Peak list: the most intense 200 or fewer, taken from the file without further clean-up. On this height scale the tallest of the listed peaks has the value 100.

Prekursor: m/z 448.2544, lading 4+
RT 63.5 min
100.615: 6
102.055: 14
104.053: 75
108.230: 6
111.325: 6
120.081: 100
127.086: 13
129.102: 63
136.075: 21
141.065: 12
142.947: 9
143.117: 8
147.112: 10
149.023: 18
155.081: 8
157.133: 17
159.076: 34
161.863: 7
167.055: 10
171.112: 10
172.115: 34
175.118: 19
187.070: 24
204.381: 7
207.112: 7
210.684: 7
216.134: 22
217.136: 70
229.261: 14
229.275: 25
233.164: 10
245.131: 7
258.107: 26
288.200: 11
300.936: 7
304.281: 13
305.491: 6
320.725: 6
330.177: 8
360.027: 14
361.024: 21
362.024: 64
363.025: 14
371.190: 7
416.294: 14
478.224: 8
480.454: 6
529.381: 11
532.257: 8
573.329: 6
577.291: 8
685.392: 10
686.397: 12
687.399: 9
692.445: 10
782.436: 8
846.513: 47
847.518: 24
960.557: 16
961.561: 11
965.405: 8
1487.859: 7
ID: MLGEALSKNPGYIKLR
ID confidence: 0.99
Could also be: none in contention
Matched intensity: 35%
Cleavages seen: 8 of 15
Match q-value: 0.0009
Protein: Prohibitin-2 (PHB2, Q99623)
Position in protein: 237-252
Measured neutral mass: 1788.988 Da
Peak assignments: 175.118 -> y(1)+, 288.200 -> y(2)+, 416.294 -> y(3)+, 529.381 -> y(4)+, 692.445 -> y(5)+, 846.513 -> y(7)+, 960.557 -> y(8)+, 245.131 -> b(2)+, 217.136 -> a(2)+, 258.107 -> GEA internal, 330.177 -> SKN internal, 371.190 -> LGEA internal, 102.055 -> Imm-E, 104.053 -> Imm-M, 136.075 -> Imm-Y, 847.518 -> y(7)+ 13C, 961.561 -> y(8)+ 13C

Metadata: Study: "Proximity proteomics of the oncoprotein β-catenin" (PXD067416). Sample: Homo sapiens. The protein sample was treated with trypsin for digestion. Fragmentation: HCD; instrument: LTQ Orbitrap Velos.